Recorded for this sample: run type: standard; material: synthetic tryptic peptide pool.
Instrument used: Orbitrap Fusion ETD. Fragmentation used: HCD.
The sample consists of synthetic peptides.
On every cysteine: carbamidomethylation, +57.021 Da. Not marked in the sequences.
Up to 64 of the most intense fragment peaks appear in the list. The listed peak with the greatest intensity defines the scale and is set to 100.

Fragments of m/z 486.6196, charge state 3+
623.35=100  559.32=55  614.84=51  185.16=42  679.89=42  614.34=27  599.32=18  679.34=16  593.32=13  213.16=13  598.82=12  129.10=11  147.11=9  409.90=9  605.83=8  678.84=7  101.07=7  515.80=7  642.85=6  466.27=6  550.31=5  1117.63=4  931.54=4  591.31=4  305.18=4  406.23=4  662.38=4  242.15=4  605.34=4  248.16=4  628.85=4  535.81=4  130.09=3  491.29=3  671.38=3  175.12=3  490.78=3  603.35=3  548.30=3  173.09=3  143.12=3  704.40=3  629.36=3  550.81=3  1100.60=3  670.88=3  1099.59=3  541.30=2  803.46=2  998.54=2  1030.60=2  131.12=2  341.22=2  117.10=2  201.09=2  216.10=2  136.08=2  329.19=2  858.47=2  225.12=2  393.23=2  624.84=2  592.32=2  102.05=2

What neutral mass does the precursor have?
The neutral mass is 1456.837 Da, from (m/z − 1.00728) × 3.

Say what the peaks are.
147.11,y1 +K
248.16,y2 +T
305.18,y3 +G
406.23,y4 +T
591.31,y6 +GQ
704.40,y7 +I
931.54,y9 +AR
466.27,y9^2+
1030.60,y10 +V
515.80,y10^2+
1117.63,y11 +S
559.32,y11^2+
623.35,y12^2+ +Q
679.89,y13^2+ +L
213.16,b2 +VL
341.22,b3 +Q
129.10,y1-H2O
130.09,y1-NH3
1100.60,y11-NH3
550.31,y11-H2O^2+
550.81,y11-NH3^2+
614.34,y12-H2O^2+
614.84,y12-NH3^2+
670.88,y13-H2O^2+
671.38,y13-NH3^2+
185.16,a2
216.10,QS internal
242.15,LQ internal
101.07,imm. Q
592.32,y6 13C

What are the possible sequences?
VLQSVARIGQTGTK
Estimated confidence: 99%

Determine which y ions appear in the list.
y1, y2, y3, y4, y6, y7, y9, y10, y11, y12 and y13.

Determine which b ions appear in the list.
b2 and b3.

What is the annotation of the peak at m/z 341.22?
The peak at m/z 341.22 is b3: the first 3 residues (VLQ), charge 1+.

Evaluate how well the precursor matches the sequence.
m/z calculated: 486.6193. Resulting error: +0.5 ppm.